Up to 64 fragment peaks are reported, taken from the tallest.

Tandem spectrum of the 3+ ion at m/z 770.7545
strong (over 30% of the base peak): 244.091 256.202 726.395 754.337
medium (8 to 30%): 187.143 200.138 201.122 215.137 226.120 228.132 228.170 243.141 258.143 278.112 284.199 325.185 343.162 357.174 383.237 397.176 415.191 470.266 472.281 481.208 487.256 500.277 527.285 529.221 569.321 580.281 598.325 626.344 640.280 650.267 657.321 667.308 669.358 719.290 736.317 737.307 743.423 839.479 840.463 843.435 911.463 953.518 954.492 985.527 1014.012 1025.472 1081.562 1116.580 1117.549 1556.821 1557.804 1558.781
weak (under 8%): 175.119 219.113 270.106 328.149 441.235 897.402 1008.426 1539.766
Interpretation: [Carbamidomethyl]-IINEVKPTEIYNLGAQSHVK
Certainty: medium, 75%
Competing matches: none
Fragment assignments:
y2-H2O+: 228.170
a2+: 256.202
b2+: 284.199
int PTE: 328.149
int NEV: 343.162
int INE: 357.174
y3+: 383.237
int PTEI: 441.235
y4+: 470.266
b4+: 527.285
y5+: 598.325
b5+: 626.344
y6+: 669.358
y7+: 726.395
y8+: 839.479
y9+: 953.518
y18++: 1014.012
y10+: 1116.580
y14-NH3+: 1539.766
y14+: 1556.821

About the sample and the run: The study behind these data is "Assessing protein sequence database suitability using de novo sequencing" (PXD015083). The peptides result from digestion with trypsin. The data were collected using HCD fragmentation.